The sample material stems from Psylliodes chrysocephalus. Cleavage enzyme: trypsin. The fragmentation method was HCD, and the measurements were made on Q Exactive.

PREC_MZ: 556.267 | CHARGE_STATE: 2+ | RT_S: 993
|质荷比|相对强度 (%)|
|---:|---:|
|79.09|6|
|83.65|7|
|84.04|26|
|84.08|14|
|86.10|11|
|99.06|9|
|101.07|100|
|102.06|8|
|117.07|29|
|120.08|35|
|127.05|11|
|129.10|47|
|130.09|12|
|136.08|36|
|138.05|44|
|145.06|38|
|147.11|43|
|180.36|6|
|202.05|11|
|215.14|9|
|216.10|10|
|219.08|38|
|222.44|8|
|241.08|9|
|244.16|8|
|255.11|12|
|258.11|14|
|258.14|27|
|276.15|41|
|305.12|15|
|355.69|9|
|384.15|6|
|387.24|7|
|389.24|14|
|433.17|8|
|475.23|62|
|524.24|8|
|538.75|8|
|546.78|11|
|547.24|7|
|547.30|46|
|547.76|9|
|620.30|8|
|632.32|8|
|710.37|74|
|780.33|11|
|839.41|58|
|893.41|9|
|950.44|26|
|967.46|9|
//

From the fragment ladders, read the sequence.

Precursor m/z = 556.267, charge = 2+, neutral mass = 1110.519 Da.

y ions: C-terminus first, starting mass water plus a proton (19.018):
y1 147.11: +128.09 = K
y2 276.15: +129.04 = E
y3 389.24: +113.09 = L/I
y5 547.30: +158.06 = a gap that fits A + S, or G + T (order open)
y6 710.37: +163.07 = Y
y7 839.41: +129.04 = E
y8 967.46: +128.05 = Q
From the end of the y ladder to the whole peptide (MH+): 144.07 = a gap that fits G + S (order open)

Result: (144.07 Da)QEY(158.06 Da)LEK, incomplete where a mass is shown. L is written for L/I.

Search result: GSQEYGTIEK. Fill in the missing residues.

GS weighs 144.053, for the gap of 144.07.
GT weighs 158.069, for the gap of 158.06.
Whole peptide: calculated 1110.519 Da, measured 1110.519.

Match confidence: confident, 99%
Ions assigned: 147.11 y1 | 276.15 y2 | 389.24 y3 | 547.30 y5 | 710.37 y6 | 355.69 y6++ | 839.41 y7 | 967.46 y8 | 145.06 b2 | 129.10 y1-H2O | 130.09 y1-NH3 | 258.14 y2-H2O | 950.44 y8-NH3 | 475.23 y8-H2O++ | 127.05 b2-H2O | 255.11 b3-H2O | 384.15 b4-H2O | 117.07 a2 | 215.14 internal TI | 216.10 internal SQ | 258.11 internal QE | 84.04 imm(E-H2O) | 84.08 imm(K-NH3) | 86.10 imm(L/I) | 101.07 imm(Q) | 102.06 imm(E) | 136.08 imm(Y)